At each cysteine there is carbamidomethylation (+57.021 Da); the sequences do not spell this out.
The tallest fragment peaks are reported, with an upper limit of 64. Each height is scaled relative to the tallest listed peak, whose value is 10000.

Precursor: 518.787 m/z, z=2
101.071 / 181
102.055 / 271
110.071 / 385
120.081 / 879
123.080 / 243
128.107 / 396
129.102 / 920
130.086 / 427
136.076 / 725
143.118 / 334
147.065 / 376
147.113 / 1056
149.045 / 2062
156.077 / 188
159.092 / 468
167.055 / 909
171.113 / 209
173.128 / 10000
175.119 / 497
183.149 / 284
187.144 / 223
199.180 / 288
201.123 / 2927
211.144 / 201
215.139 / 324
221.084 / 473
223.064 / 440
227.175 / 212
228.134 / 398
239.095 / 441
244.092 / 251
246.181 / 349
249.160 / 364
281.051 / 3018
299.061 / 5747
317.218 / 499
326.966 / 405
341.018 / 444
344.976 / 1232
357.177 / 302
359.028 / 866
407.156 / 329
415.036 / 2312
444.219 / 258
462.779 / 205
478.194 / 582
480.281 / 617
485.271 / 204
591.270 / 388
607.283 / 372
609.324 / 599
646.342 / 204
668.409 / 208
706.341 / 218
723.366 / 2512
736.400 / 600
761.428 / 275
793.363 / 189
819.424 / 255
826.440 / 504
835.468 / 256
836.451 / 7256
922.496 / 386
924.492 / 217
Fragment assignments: y1 +K = 147.113, y2 +V = 246.181, y3 +A = 317.218, y4 +Y = 480.281, y5 +E = 609.324, y6 +N = 723.366, y7 +L = 836.451, b2 +SI = 201.123, y1-H2O = 129.102, y1-NH3 = 130.086, y6-NH3 = 706.341, y7-NH3 = 819.424, a2 = 173.128, internal-AV-CO = 143.118, internal-AV = 171.113, internal-IL-CO = 199.180, internal-IL = 227.175, internal-LN = 228.134, internal-NE = 244.092, internal-LNE = 357.177, internal-NEY = 407.156, internal-NEYA = 478.194, immonium E = 102.055, immonium Y = 136.076
ID: SILNEYAVK 0.99
Mods: none
Chemical formula: C47H77N11O15
Calculated mass: 1035.5601 Da
Intensity explained: 53%
Bonds covered: 7 of 8
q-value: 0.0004
Neutral mass: 1035.559 Da
Order taken from the database: S1-I2

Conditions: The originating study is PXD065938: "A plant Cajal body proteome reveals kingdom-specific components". Material from Nicotiana benthamiana was analysed. Recorded for this sample: material: leaf nuclear fractions and isolated Cajal bodies; extract: fluorescence-activated sorted nuclei and particles, crosslink reversed; method: label-free, Orbitrap Exploris 480, top20 HCD; pooled peak list. The protein sample was treated with trypsin for digestion. Charge deconvolution was applied to those fragments whose charge was readable.